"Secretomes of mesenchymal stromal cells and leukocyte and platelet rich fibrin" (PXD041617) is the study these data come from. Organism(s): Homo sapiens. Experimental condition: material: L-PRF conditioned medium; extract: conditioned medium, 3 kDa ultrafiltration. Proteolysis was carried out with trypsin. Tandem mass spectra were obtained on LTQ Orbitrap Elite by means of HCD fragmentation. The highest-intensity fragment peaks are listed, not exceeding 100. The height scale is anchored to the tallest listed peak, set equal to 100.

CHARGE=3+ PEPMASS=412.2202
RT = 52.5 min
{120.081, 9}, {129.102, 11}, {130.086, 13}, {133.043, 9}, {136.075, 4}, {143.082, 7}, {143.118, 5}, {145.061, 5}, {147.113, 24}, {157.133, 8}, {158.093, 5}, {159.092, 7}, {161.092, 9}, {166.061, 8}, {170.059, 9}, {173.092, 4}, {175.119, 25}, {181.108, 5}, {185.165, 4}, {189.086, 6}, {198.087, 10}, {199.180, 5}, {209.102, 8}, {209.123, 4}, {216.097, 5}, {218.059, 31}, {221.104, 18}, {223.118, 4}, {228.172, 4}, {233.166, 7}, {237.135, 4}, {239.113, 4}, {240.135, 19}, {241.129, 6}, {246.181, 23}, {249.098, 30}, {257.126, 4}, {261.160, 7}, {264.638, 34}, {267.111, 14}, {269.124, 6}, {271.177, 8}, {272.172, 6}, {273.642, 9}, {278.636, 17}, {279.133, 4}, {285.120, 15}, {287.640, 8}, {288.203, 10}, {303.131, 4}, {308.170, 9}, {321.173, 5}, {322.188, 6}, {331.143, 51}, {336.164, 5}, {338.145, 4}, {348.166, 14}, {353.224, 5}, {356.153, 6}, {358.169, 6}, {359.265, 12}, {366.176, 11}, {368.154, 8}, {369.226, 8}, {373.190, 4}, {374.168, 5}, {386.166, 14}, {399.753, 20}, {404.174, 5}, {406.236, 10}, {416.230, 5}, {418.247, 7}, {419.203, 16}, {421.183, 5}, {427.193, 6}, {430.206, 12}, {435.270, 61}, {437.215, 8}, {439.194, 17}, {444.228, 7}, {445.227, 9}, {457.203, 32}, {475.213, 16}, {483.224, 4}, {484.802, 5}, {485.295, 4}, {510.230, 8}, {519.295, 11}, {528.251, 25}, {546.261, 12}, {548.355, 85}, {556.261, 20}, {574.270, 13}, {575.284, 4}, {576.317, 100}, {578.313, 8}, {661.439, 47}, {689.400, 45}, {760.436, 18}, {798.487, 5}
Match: TSGGTAALGC[Carbamidomethyl]LVK
Confidence: 99%
Alternatives: none
Formula: C51H91N15O18S; Intensity explained: 34%; Cleavages seen: 10 of 12; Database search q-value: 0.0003; Cleavage: one end was not made by the enzyme; Order not fixed by the main ion series: T1-S2
Fragment matches: 129.102 (y1-H2O), 130.086 (y1-NH3), 133.043 (immonium C(cam)), 147.113 (y1), 161.092 (a2), 189.086 (b2), 198.087 (internal-GGT-H2O), 216.097 (internal-GGT), 228.172 (y2-H2O), 246.181 (y2), 285.120 (b4-H2O), 303.131 (b4), 331.143 (internal-LGC[Carbamidomethyl]), 359.265 (y3), 373.190 (internal-C[Carbamidomethyl]LV), 386.166 (b5-H2O), 404.174 (b5), 444.228 (internal-LGC[Carbamidomethyl]L), 457.203 (b6-H2O), 475.213 (b6), 519.295 (y4), 576.317 (y5), 689.400 (y6), 760.436 (y7)